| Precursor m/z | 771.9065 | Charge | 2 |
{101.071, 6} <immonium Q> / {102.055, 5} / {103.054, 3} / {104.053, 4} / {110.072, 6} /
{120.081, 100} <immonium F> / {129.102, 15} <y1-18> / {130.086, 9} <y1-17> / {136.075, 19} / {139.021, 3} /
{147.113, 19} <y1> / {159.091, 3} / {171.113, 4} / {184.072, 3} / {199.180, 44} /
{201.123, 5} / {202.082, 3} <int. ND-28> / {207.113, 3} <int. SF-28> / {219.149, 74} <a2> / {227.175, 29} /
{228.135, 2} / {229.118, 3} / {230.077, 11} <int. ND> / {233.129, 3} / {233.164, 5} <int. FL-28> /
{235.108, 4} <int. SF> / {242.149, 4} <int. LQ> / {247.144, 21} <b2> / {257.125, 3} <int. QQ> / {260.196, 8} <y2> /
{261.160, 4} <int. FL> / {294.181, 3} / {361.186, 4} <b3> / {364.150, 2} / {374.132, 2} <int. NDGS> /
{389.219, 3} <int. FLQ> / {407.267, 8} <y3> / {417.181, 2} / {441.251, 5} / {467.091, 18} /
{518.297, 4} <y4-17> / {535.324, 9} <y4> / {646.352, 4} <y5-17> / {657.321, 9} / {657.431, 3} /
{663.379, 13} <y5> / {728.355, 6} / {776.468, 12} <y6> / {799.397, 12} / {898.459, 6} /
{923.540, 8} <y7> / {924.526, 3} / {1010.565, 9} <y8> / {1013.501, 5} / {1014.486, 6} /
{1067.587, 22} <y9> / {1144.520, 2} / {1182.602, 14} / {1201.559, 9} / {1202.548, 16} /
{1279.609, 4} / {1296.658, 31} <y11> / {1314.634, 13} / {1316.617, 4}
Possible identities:
- FVNDGSFLQQFLK: probable
Mods: none | Elemental formula: C73H107N17O20 | Calculated mass: 1541.7878 Da | Precursor mass error: +6.9 ppm | Share of listed intensity explained: 60% | Protein's organism: Danio rerio | Order taken from the database: F1-V2

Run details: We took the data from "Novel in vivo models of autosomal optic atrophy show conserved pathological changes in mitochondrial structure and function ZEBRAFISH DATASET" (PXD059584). The biological source of the sample is Danio rerio. The sample: material: larval heads. Proteins were digested with trypsin. Spectrometer: Q Exactive. These are deconvoluted peaks, so an ion of higher charge, the precursor included, can appear at its 1+ m/z.